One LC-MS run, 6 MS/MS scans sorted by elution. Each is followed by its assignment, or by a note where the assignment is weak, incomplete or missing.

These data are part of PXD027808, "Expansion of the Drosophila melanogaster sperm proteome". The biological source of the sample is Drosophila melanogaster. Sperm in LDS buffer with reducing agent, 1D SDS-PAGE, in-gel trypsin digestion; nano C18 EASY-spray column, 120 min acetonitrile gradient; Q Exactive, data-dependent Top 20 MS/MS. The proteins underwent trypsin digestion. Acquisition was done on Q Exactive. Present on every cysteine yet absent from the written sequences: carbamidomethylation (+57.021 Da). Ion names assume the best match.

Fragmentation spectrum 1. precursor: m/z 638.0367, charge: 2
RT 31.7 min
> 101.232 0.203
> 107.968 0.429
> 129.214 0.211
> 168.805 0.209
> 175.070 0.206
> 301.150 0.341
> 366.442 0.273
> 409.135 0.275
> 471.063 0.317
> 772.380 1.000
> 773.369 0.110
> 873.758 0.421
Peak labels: none
Sequence: no confident match
Neutral mass: 1274.059 Da

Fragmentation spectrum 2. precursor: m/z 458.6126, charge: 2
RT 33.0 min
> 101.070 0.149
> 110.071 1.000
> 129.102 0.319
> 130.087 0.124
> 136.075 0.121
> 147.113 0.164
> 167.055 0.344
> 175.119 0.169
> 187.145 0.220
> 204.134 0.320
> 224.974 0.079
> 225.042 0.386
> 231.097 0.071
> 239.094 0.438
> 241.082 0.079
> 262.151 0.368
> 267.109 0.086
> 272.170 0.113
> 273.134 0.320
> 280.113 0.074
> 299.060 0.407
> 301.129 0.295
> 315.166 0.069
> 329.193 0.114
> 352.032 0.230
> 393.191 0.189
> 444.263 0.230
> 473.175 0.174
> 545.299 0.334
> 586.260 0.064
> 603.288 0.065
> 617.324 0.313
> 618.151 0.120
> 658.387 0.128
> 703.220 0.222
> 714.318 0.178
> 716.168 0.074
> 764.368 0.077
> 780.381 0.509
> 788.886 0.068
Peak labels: none
Sequence: no peptide assigned
Neutral mass: 915.211 Da

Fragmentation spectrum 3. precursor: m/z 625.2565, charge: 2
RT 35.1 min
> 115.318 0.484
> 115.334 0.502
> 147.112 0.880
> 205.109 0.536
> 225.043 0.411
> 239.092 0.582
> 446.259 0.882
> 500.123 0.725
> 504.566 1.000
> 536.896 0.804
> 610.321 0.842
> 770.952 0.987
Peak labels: none
Sequence: not identified
Neutral mass: 1248.498 Da

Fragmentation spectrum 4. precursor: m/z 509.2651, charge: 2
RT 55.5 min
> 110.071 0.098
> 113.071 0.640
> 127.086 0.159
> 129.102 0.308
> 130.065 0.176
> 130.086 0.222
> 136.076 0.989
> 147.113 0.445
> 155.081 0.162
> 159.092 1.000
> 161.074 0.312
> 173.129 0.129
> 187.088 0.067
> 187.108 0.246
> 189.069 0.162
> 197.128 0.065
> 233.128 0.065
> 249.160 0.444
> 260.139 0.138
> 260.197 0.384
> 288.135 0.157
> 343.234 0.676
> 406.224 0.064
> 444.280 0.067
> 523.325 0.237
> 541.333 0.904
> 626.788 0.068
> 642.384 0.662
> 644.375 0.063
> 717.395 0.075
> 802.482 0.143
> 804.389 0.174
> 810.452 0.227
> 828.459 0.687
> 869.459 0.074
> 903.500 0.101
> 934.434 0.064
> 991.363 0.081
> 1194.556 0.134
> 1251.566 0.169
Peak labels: none
Sequence: unidentified
Neutral mass: 1016.516 Da

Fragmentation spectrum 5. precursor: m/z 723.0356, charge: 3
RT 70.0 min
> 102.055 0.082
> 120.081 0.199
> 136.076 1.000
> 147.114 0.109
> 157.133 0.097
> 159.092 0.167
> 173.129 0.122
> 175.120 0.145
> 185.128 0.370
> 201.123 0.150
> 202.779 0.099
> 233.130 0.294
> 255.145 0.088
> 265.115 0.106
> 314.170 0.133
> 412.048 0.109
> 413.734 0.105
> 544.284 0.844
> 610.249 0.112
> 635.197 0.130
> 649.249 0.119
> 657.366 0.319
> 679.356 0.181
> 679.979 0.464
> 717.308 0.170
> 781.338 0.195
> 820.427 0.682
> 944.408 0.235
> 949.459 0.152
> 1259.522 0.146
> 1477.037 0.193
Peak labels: none
Sequence: not identified
Neutral mass: 2166.085 Da

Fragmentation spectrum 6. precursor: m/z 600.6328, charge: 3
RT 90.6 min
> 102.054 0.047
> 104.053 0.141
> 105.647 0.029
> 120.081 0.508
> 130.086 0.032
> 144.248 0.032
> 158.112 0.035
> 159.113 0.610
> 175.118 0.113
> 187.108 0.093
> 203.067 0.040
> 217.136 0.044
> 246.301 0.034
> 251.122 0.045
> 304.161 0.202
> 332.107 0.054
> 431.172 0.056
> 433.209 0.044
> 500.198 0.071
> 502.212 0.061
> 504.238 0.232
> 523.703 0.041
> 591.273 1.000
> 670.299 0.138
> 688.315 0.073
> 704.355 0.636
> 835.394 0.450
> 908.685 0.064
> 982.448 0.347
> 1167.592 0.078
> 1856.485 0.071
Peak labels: none
Sequence: unassigned
Neutral mass: 1798.877 Da